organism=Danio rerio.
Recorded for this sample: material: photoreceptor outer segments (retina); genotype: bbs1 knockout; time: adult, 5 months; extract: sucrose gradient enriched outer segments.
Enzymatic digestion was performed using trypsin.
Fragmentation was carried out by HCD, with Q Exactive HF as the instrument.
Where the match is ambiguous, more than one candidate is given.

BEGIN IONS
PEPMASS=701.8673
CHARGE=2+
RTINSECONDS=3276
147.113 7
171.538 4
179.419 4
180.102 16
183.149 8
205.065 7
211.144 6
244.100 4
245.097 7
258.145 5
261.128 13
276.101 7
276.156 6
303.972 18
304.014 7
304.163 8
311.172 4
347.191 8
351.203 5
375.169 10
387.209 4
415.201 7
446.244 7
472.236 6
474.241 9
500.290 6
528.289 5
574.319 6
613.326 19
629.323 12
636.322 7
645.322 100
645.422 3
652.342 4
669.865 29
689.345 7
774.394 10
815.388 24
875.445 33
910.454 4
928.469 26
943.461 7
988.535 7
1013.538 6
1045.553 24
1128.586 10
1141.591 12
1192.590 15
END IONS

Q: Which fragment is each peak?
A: 147.113: y1, 276.156: y2, 347.191: y3, 574.319: y5, 774.394: y7, 875.445: y8, 988.535: y9, 1045.553: y10, 1192.590: y11, 645.322: y12++, 211.144: b2, 415.201: b4, 528.289: b5, 629.323: b6, 943.461: b9, 258.145: y2-H2O, 1128.586: y11-CH4SO, 613.326: y12-CH4SO++, 636.322: y12-H2O++, 351.203: b4-CH4SO, 183.149: a2, 387.209: a4, 500.290: a5, 669.865: precursor-CH4SO++, 205.065: internal-M(+15.99)G, 245.097: internal-PM(+15.99)

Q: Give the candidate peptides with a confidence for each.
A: LPM(+15.99)GITAENLAEK
ID confidence: almost certain, 99%
Not ruled out: none close
Likely also present: IM(+15.99)NVIGEPIDER/2 at m/z 701.36, with 261.128: b2, 304.163: y2, 375.169: b3, 474.241: b4, 815.388: y7, 928.469: y8, 1141.591: y10